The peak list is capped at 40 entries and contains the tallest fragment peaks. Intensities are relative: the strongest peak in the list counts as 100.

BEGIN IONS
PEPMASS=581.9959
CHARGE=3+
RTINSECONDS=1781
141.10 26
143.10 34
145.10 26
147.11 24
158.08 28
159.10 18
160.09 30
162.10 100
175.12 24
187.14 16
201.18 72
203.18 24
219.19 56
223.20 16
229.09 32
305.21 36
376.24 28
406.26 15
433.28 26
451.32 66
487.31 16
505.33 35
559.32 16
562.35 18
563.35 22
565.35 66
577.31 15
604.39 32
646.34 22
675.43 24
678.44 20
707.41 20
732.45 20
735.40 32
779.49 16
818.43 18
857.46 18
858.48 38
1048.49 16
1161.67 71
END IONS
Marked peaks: 451.32 y1; 565.35 y2; 735.40 b5; 376.24 b1; 646.34 b4-H2O; 678.44 y3; 818.43 b6-H2O; 559.32 b3-H2O; 779.49 y4
Likeliest peptide: [iTRAQ8plex]-ANSSATETINK[iTRAQ8plex]
P(correct): 0.99
Next best: none in contention
Elemental formula: C59[13C]14H126N20[15N]2O26; Error: +2.0 ppm; From protein: Desmoplakin (DSP, P15924); Protein's organism: Homo sapiens; Measured neutral mass: 1742.966 Da; Stretches of unproven order: N2-A5, T6-E7

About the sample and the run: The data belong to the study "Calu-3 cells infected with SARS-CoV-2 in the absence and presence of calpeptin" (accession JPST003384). The sample is from Homo sapiens. Cleaved with trypsin. Data acquired on TripleTOF 5600.